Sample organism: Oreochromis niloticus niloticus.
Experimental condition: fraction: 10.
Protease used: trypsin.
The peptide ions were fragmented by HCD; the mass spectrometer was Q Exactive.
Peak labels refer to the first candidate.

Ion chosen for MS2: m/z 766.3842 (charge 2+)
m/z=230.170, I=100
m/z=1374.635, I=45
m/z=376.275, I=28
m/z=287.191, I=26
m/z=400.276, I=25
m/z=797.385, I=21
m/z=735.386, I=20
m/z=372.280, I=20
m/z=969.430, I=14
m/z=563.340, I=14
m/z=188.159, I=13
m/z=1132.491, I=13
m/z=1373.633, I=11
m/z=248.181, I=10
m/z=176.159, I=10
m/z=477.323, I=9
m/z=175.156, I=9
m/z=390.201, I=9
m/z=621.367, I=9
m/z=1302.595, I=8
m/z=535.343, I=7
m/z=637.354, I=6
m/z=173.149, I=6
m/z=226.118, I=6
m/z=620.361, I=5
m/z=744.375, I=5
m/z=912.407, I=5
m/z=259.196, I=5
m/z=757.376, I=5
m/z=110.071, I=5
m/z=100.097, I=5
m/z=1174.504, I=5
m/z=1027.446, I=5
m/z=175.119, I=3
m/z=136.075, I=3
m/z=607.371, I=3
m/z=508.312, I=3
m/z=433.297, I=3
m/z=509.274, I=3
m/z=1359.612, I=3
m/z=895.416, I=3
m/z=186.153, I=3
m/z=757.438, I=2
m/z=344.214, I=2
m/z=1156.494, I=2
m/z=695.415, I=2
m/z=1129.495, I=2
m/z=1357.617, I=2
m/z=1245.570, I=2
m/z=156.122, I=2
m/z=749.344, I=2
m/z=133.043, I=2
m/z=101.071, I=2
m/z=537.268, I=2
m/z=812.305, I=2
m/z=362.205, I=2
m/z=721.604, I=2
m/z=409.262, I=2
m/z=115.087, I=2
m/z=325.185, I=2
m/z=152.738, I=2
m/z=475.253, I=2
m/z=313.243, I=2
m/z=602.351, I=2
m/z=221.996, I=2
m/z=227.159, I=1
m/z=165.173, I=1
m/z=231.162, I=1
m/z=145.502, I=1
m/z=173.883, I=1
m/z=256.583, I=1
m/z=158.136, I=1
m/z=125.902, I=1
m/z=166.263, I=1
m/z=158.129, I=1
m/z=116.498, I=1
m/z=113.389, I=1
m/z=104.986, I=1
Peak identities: 376.275 [y1+], 477.323 [y2+], 637.354 [y3+], 797.385 [y4+], 912.407 [y5+], 969.430 [y6+], 1132.491 [y7+], 1245.570 [y8+], 287.191 [b1+], 400.276 [b2+], 563.340 [b3+], 620.361 [b4+], 735.386 [b5+], 895.416 [b6+], 1156.494 [b8+], 602.351 [b4-H2O+], 259.196 [a1+], 372.280 [a2+], 535.343 [a3+], 757.376 [prec-H2O++], 133.043 [Imm-C(cam)], 136.075 [Imm-Y], 230.170 [cleaved tag]
Interpretation: [TMT6plex]-GLYGDC[Carbamidomethyl]C[Carbamidomethyl]TK[TMT6plex]
Probability: 99%
Other contenders: none close
Precursor mass error: -2.5 ppm
Matched intensity: 59%
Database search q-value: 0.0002
Residues the ladder does not order: none